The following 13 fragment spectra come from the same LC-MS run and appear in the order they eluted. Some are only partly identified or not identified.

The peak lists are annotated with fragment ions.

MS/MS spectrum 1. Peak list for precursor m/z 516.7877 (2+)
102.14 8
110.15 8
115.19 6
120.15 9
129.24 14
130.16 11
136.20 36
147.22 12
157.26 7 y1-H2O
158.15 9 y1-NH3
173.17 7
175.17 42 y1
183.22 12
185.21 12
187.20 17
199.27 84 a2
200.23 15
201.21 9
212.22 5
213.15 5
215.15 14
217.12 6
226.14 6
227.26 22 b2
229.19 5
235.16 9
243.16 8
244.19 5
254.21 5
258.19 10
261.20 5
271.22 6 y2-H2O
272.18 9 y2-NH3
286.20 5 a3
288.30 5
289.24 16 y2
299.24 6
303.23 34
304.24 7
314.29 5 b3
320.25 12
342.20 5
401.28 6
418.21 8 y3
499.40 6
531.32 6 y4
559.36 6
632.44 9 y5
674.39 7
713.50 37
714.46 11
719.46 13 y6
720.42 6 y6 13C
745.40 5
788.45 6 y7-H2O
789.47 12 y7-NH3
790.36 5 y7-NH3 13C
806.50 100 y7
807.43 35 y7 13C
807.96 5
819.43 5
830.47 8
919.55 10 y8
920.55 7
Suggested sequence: IISSTLENR 99%
Share of listed intensity explained: 49%

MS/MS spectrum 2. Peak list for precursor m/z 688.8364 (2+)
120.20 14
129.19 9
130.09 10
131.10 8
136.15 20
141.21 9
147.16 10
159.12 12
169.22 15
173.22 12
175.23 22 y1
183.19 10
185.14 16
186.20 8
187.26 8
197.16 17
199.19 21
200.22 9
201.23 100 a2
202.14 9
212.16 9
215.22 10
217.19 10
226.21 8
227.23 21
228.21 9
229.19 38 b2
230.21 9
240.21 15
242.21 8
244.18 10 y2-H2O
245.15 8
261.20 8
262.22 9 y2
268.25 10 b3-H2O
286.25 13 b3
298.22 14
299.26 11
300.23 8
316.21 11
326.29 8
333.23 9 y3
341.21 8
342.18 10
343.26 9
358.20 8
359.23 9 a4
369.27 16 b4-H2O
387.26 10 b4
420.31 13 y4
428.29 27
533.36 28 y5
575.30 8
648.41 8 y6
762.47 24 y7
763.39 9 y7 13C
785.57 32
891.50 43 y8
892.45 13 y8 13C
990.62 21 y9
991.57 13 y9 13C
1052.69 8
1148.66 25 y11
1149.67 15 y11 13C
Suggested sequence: DIGTVENDLSASR 99%
Share of listed intensity explained: 48%

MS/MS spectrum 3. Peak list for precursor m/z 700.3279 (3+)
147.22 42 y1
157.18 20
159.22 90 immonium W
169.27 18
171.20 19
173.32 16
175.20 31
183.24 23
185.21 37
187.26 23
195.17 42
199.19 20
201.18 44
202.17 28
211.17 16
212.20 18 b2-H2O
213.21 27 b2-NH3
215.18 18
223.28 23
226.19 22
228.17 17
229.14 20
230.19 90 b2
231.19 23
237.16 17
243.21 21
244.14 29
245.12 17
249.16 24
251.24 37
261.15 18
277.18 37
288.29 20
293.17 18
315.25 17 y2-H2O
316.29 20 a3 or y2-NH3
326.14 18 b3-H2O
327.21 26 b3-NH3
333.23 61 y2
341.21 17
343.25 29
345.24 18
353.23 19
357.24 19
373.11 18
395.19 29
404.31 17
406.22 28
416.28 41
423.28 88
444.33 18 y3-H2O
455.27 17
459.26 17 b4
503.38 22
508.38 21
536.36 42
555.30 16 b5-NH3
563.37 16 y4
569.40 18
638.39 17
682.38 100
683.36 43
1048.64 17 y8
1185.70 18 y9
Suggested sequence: TQNDLNEVHNEEITEWK 99%
Share of listed intensity explained: 28%

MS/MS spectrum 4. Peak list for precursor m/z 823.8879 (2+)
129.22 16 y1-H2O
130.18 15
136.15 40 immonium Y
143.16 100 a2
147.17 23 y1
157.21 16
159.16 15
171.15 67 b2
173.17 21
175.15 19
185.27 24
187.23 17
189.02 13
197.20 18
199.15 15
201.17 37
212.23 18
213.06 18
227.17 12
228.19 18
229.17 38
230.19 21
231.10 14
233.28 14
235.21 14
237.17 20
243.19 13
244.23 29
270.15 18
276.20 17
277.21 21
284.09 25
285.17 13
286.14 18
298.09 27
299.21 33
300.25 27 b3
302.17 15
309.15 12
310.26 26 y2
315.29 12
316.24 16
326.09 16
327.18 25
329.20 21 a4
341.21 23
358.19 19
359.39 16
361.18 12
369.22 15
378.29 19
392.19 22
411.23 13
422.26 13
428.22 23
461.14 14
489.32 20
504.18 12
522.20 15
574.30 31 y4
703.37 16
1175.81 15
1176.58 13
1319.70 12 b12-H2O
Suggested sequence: AVEGDPNNYLTYYK 75%

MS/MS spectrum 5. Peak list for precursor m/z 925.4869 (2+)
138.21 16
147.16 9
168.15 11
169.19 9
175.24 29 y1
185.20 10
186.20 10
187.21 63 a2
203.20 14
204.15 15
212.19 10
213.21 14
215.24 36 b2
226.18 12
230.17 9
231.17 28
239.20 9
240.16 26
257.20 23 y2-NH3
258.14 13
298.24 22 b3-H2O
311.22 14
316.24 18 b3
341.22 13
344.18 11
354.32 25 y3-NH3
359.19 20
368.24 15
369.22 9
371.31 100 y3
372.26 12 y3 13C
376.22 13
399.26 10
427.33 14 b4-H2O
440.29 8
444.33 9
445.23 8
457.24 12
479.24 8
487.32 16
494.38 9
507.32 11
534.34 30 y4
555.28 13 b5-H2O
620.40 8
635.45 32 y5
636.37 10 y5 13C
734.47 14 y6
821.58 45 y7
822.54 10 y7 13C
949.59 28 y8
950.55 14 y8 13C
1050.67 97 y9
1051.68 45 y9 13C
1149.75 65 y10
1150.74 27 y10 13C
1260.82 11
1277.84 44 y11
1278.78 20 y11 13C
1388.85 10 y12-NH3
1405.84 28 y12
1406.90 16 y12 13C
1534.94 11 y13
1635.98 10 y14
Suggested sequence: TLTEQQVTQSVTYPVR 99%
Share of listed intensity explained: 68%

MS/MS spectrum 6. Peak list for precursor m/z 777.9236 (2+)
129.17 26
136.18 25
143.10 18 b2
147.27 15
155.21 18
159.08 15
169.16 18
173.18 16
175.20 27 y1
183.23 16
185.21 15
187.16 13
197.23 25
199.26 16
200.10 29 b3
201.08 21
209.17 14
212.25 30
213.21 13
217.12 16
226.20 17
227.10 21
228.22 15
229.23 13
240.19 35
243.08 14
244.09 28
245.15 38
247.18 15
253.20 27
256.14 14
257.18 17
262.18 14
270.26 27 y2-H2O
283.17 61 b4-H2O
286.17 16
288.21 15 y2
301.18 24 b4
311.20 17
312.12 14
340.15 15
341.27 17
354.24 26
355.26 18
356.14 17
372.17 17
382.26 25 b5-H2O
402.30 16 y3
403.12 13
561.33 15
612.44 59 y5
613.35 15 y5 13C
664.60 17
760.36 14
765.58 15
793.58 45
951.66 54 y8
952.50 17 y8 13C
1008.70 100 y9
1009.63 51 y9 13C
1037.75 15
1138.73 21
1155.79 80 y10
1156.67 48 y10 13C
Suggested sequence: AAGTVFGPNQPINLR 99%
Share of listed intensity explained: 43%

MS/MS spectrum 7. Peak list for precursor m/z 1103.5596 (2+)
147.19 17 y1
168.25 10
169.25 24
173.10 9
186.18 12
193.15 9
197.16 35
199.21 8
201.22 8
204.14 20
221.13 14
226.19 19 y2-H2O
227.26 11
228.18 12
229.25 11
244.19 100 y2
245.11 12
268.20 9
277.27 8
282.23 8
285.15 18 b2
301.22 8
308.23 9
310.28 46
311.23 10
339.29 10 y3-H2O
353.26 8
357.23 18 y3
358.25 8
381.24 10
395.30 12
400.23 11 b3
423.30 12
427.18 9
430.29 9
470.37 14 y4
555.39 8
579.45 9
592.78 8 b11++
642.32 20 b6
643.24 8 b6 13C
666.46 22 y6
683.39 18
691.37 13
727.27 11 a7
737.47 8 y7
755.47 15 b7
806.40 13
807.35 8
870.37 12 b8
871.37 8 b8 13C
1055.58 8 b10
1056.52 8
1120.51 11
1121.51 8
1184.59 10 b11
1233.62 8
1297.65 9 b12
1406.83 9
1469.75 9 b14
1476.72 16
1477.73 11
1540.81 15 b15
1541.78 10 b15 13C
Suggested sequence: HM(+15.99)DGGQIDGQEITAAPVLLPK 99%
Share of listed intensity explained: 43%

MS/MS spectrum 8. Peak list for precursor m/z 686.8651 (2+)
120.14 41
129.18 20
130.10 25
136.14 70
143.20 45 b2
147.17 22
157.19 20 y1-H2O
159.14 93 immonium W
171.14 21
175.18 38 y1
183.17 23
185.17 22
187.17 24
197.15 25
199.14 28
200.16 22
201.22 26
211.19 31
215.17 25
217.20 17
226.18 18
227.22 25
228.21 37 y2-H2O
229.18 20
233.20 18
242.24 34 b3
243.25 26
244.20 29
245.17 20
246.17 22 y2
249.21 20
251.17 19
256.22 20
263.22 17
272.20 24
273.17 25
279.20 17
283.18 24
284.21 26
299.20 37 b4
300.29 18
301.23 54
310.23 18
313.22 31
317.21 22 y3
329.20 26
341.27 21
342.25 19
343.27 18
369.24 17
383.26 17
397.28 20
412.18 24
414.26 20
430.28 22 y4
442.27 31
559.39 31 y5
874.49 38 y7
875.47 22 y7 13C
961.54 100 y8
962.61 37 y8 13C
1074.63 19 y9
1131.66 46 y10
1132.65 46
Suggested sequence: AAVGLSWEEIAAR 99%
Share of listed intensity explained: 36%

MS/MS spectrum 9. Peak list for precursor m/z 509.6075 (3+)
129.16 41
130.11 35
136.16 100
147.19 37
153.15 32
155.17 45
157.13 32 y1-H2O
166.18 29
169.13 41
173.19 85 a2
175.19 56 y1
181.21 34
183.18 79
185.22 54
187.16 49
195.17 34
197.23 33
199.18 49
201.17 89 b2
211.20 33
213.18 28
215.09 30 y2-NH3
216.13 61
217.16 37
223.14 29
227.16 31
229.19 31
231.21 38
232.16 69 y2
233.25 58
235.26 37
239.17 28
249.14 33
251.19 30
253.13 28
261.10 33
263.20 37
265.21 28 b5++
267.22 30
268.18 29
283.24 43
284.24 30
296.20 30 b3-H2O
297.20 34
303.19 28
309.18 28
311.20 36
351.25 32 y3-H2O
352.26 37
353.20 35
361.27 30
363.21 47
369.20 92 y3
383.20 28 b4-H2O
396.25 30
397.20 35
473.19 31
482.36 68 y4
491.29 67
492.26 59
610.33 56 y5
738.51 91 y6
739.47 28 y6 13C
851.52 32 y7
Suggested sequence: EALSQFIQQIHGR 99%
Share of listed intensity explained: 31%

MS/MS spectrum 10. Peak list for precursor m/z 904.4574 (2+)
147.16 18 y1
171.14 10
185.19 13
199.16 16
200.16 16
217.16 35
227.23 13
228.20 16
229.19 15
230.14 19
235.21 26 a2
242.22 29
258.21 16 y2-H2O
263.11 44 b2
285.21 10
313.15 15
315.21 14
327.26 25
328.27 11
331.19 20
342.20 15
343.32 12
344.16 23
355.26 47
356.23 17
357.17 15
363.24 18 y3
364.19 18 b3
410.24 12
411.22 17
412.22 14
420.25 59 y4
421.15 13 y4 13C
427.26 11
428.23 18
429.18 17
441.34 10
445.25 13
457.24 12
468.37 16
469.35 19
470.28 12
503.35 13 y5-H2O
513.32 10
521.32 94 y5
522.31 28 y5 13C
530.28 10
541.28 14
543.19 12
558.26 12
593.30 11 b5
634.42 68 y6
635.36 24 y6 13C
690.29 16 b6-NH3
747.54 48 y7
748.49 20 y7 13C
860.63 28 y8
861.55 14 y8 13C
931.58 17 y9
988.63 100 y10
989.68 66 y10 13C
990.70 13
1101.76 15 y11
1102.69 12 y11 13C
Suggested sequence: FDTN(+0.98)NNIGAIIITGSEK 50%; or FDTNN(+0.98)NIGAIIITGSEK 40%

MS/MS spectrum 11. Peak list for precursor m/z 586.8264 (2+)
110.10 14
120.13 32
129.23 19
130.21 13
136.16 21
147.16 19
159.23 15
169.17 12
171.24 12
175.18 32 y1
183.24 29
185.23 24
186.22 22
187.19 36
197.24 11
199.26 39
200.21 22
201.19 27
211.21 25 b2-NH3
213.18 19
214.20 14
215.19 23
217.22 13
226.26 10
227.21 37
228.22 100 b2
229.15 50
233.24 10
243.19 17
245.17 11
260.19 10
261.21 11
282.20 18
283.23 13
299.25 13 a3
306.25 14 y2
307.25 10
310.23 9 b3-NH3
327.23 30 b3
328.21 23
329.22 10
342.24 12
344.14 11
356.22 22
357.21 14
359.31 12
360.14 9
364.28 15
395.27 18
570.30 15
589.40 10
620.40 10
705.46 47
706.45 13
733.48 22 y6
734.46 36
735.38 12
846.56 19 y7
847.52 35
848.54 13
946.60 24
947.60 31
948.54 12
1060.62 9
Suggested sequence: LNVINALEMR 99%
Share of listed intensity explained: 20%

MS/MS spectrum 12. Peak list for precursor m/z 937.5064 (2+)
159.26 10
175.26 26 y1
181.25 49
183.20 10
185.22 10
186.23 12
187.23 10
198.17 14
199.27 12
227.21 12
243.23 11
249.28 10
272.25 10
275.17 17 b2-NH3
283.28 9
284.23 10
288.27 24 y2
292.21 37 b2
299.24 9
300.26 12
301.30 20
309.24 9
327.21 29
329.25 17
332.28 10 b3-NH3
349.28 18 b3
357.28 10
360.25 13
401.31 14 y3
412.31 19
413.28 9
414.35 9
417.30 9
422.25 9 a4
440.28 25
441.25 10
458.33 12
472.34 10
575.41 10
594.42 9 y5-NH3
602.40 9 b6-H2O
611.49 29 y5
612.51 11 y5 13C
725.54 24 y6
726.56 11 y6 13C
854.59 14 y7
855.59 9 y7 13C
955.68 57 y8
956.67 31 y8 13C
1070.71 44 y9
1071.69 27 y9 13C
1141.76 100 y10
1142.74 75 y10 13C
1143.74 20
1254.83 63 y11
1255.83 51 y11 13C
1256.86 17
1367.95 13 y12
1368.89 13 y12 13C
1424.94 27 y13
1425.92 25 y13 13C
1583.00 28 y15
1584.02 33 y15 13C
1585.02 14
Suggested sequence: YQGTGLIADTENPLILR 99%
Share of listed intensity explained: 65%

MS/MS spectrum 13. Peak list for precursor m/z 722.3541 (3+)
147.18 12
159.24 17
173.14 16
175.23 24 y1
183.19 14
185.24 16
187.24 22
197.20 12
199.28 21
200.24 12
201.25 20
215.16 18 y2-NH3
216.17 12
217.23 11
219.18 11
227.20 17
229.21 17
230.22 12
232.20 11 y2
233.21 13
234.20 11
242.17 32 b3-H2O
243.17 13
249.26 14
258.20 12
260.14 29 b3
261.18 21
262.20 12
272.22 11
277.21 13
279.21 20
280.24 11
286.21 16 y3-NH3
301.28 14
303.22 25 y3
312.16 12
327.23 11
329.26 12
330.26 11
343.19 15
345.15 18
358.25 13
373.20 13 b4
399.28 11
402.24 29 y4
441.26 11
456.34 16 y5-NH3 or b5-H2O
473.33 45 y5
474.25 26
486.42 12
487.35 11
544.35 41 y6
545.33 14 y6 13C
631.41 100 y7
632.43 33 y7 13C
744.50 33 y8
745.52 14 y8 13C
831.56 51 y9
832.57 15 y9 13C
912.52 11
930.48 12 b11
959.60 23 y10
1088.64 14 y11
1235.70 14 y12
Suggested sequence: GSDLTGGAGDVFEQSLSAAVAGR 99%
Share of listed intensity explained: 52%

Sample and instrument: Sample from Apis mellifera. The study maps the cell surface proteome (surfaceome) of honey bee hemocytes to catalogue proteins that mediate immune cell interactions. Hemocytes were shaved with trypsin to release surface peptides, which were analysed by shotgun proteomics alongside transcriptomics. The protein sample was treated with trypsin for digestion. Mass spectrometer Orbitrap Exploris 240, fragmentation HCD. Low-resolution MS/MS; allow 0.5 m/z on fragment masses.